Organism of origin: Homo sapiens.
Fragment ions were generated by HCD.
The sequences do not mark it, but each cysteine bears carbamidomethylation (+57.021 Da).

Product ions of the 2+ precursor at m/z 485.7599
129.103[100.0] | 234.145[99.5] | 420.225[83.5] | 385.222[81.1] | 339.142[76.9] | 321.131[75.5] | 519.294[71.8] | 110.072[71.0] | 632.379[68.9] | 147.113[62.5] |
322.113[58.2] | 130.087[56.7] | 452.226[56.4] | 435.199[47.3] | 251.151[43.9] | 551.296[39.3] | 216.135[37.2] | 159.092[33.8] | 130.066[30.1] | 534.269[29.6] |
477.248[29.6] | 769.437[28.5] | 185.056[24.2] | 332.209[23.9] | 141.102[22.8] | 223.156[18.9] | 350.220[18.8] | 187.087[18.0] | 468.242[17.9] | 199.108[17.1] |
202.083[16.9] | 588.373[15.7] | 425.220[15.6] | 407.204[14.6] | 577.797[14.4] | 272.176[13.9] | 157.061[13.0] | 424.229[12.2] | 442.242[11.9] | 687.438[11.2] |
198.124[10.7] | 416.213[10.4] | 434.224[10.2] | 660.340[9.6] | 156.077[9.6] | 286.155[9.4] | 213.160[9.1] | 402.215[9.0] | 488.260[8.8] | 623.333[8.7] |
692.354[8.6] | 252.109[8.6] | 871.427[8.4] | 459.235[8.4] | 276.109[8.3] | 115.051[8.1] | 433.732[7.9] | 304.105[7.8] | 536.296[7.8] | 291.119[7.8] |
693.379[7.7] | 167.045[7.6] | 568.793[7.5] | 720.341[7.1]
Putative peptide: SNHLVWSK
ID confidence: 99%
Mods: none | Chemical formula: C44H67N13O12 | Explained intensity: 79% | Bonds covered: 7 of 7 | Source protein: Bifunctional phosphoribosylaminoimidazole carboxylase/phosphoribosylaminoimidazole succinocarboxamide synthetase (PAICS, P22234) | Residues: 394-401 | Species: Homo sapiens | Measured neutral mass: 969.505 Da
Fragment annotation:
immonium H 110.072
y1-H2O 129.103
y1-NH3 130.087
y1 147.113
immonium W 159.092
b2-NH3 185.056
b2 202.083
internal LV 213.160
y2-H2O 216.135
internal HL-CO 223.156
y2 234.145
internal HL 251.151
internal NH 252.109
internal VW 286.155
b3-H2O 321.131
b3-NH3 322.113
b3 339.142
internal HLV 350.220
y6(2+) 385.222
y3-H2O 402.215
y3 420.225
a4 424.229
y7-NH3(2+) 433.732
b4-NH3 435.199
y7(2+) 442.242
b4 452.226
precursor-NH3(2+) 477.248
y4 519.294
b5-NH3 534.269
internal HLVW 536.296
b5 551.296
y5 632.379
b6-NH3 720.341
y6 769.437